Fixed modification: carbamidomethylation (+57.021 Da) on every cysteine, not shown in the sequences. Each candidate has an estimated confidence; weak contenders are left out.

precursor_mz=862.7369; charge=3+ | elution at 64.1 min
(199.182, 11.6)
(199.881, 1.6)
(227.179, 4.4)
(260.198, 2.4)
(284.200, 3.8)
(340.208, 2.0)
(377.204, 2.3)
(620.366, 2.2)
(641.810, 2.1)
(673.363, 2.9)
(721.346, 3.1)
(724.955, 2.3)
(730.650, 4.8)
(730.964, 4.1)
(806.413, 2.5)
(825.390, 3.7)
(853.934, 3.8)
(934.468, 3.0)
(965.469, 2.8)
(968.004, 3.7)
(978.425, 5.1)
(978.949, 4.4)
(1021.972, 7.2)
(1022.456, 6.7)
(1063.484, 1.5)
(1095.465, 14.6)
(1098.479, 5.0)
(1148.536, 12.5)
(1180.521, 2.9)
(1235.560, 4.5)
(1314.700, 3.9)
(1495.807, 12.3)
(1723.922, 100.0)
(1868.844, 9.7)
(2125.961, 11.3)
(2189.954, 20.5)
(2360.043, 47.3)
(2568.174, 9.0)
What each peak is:
377.204 y3
721.346 y6
1098.479 y9
1868.844 y15
978.425 y16++
1021.972 y17++
2189.954 y18
1095.465 y18++
2360.043 y20
1180.521 y20++
227.179 b2
284.200 b3
1148.536 y20-CH4SO++
199.182 a2
Sequences that fit: {"LIGIM[Oxidation]SSYDLLEHFDDTQDTEK": "probable, 90%"}
Elemental formula: C112H172N26O42S
Calculated mass: 2585.1843 Da
Share of listed intensity explained: 43%
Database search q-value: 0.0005
Protein: LD29322p (Dmel\CG8507, Q9VH64)
Observed mass: 2585.189 Da
Residues the ladder does not order: Y8-H13, F14-D16, T17-D19, T20-K22

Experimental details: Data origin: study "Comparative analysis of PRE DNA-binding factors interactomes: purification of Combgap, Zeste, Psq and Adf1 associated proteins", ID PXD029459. The sample is from Drosophila melanogaster. Sample conditions: strain: S2 cells; material: nuclear extract; extract: immunoprecipitation eluate. Protease for the digest: trypsin. These spectra were measured on Orbitrap Fusion Lumos.